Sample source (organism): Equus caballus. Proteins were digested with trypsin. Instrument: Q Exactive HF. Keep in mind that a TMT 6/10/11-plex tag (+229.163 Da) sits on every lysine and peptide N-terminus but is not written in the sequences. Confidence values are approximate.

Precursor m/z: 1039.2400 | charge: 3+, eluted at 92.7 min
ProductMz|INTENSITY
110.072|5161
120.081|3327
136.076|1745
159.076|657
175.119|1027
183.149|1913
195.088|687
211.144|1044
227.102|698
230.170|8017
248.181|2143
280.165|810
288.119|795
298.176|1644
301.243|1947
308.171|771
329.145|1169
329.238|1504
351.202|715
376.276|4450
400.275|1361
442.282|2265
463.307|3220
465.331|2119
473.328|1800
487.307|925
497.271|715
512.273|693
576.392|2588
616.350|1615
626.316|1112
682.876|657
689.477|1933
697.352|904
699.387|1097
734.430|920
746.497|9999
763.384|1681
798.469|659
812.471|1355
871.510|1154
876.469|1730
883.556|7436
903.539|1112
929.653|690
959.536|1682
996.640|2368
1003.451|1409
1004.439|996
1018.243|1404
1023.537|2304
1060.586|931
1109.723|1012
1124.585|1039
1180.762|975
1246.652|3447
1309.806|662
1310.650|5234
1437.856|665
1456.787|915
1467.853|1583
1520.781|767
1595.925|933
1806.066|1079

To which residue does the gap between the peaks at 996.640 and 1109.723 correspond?
The gap amounts to 113.083; the matching residue is leucine or isoleucine (L/I) at residue mass 113.084.

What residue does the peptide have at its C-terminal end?
K, that is, lysine.

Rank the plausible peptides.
{"VASEM(+15.99)LFTGEPISAQEALLHGLLSK": 0.99}

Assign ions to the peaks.
376.276: y1
463.307: y2
576.392: y3
689.477: y4
746.497: y5
883.556: y6
442.282: y6 2+
996.640: y7
1109.723: y8
1180.762: y9
1309.806: y10
1437.856: y11
1595.925: y13
798.469: y13 2+
1806.066: y15
903.539: y15 2+
329.238: b1
400.275: b2
487.307: b3
616.350: b4
763.384: b5
876.469: b6
1023.537: b7
1124.585: b8
1310.650: b10
1520.781: b12
959.536: y16-NH3 2+
699.387: b5-CH4SO
812.471: b6-CH4SO
1060.586: b8-CH4SO
1246.652: b10-CH4SO
1456.787: b12-CH4SO
301.243: a1
159.076: internal-AS
183.149: internal-PI-CO
195.088: internal-HG
211.144: internal-PI
227.102: internal-EP
280.165: internal-PIS-H2O
288.119: internal-ASE
298.176: internal-PIS
308.171: internal-LHG
329.145: internal-AQE
497.271: internal-PISAQ
626.316: internal-PISAQE
110.072: immonium H
120.081: immonium F
230.170: intact tag

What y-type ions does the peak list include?
y1, y2, y3, y4, y5, y6, y7, y8, y9, y10, y11, y13 and y15.